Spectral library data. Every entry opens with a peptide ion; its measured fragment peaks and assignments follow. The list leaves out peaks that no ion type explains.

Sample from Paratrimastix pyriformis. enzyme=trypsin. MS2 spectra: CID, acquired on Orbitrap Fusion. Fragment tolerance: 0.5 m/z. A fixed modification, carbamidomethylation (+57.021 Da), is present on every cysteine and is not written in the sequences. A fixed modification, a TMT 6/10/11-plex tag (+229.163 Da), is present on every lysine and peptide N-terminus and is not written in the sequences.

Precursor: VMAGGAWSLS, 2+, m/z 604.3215
989.45 (11%) <b8>
971.63 (19%) <b8-18>
902.48 (21%) <b7>
716.26 (14%) <b6>
595.31 (100%) <prec-18^2>
492.20 (7%) <y4>
219.19 (5%) <y2>
Certainty: 99%

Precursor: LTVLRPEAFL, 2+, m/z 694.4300
1109.77 (10%) <b8>
1092.72 (25%) <b8-17>
1045.72 (100%) <y9>
944.61 (21%) <y8>
845.51 (28%) <y7>
812.51 (28%) <b5>
796.42 (19%) <b5-17 iso1>
795.59 (59%) <b5-17>
732.42 (14%) <y6>
685.47 (73%) <prec-18^2>
656.40 (21%) <b4>
628.79 (89%) <b9^2>
576.23 (26%) <y5>
555.32 (14%) <b8^2>
543.48 (24%) <b3>
519.84 (79%) <b7^2>
444.30 (18%) <b2>
406.80 (11%) <b5^2>
343.23 (45%) <b1>
Certainty: 99%